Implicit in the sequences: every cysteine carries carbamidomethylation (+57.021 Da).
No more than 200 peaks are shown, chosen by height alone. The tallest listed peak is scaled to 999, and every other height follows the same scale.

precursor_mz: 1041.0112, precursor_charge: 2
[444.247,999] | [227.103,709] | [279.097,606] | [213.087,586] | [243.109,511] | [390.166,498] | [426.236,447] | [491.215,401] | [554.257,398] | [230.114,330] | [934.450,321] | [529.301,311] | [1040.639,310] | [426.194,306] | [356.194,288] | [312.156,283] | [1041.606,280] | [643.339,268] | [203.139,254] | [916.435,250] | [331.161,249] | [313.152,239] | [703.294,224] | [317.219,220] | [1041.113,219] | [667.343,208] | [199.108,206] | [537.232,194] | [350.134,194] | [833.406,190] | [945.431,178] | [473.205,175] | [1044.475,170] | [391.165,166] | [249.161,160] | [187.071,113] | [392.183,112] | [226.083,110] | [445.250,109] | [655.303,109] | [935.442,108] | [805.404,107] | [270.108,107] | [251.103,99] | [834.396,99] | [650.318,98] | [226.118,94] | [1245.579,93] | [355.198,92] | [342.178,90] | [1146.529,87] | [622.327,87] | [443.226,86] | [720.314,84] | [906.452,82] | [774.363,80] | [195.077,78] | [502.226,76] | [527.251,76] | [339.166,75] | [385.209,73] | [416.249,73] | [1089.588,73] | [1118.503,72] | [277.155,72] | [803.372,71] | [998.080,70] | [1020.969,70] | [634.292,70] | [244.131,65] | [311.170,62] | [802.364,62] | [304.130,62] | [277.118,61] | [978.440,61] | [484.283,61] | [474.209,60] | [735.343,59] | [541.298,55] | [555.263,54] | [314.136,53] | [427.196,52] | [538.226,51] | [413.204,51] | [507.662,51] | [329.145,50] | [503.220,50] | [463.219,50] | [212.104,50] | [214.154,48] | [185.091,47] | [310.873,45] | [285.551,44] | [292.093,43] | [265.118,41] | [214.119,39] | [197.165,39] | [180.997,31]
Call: SDKLPEYTPDVNQLYDAL
Assignment confidence: probable
Calculated mass: 2080.0001 Da
Precursor error: +3.7 ppm
Explained intensity: 41%
Bond coverage: 7 of 17
Peaks accounted for:
203.14,y2
331.16,b3
444.25,b4
541.30,b5
833.41,b7
934.45,b8
1146.53,b10
463.22,y4-H2O
313.15,b3-H2O
314.14,b3-NH3
426.24,b4-H2O
916.44,b8-H2O
735.34,b13-H2O(2+)
416.25,a4
805.40,a7
906.45,a8
312.16,internal PDV
329.15,internal DVN
342.18,internal VNQ
350.13,internal YDA
356.19,internal NQL
390.17,internal PEY
392.18,internal LYD
413.20,internal TPDV
491.22,internal PEYT
554.26,internal PDVNQ
667.34,internal PDVNQL
703.29,internal PEYTPD
445.25,b4+i
555.26,internal PDVNQ+i

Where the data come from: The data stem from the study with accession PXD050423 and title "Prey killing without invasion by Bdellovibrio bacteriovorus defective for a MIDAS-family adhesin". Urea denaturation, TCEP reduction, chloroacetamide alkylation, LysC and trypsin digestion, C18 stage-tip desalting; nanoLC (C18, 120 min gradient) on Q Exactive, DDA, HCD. Experimental condition: organism: Escherichia coli prey with Bdellovibrio bacteriovorus predator; strain: B. bacteriovorus HD100 Δbd0875 on E. coli S17-1; material: empty bdelloplasts enriched by Percoll gradient; genotype: predator deletion of bd0875 (MIDAS adhesin). Cleavage enzyme: trypsin. Measured on Q Exactive (HCD).